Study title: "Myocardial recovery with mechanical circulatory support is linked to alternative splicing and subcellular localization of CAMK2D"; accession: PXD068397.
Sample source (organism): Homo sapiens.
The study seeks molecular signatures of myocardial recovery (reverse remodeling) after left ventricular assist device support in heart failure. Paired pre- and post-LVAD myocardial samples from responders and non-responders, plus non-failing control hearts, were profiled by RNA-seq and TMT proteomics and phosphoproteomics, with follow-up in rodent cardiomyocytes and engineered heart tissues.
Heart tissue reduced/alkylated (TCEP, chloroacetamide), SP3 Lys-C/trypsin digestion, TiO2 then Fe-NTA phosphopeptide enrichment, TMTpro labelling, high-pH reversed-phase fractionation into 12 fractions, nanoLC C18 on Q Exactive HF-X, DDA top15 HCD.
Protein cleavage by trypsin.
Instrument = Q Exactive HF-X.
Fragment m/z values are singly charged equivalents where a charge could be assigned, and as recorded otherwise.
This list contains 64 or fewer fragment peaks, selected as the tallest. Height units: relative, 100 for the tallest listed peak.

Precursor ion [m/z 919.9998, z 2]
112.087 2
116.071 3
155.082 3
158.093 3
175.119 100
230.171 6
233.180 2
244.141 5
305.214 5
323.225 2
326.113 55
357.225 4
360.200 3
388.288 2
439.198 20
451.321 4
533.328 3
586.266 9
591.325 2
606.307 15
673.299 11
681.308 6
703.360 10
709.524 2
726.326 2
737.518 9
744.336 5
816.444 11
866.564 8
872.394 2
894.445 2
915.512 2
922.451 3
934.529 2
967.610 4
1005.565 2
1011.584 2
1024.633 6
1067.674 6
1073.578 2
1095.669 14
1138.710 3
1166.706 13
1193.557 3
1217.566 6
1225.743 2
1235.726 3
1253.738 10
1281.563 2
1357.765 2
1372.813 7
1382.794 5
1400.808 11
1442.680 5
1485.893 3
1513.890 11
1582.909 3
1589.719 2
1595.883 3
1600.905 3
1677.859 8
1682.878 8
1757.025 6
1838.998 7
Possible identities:
- (+304.21)-K(+304.21)ETGAASFLC(+47.98)R [0.90]
Mods: a TMTpro tag on the N-terminus, a TMTpro tag on K1 and trioxidation on C10 | Monoisotopic mass: 1837.9853 Da | Precursor mass error: -0.2 ppm | Intensity explained: 70% | Cleavages seen: 10 of 10 | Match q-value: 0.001 | Protein: Tripeptidyl-peptidase 2 (TPP2, P29144) | Organism: Homo sapiens
What each peak is:
112.087,Imm-R-NH3
158.093,y(1)-NH3
175.119,y(1)
305.214,intact tag
326.113,y(2)
439.198,y(3)
586.266,y(4)
673.299,y(5)
709.524,a(1)
726.326,y(6)-H2O
737.518,b(1)
744.336,y(6)
866.564,b(2)
872.394,y(8)
967.610,b(3)
1024.633,b(4)
1067.674,a(5)
1095.669,b(5)
1138.710,a(6)
1166.706,b(6)
1225.743,a(7)
1235.726,b(7)-H2O
1253.738,b(7)
1372.813,a(8)
1382.794,b(8)-H2O
1400.808,b(8)
1485.893,a(9)
1513.890,b(9)
1838.998,precursor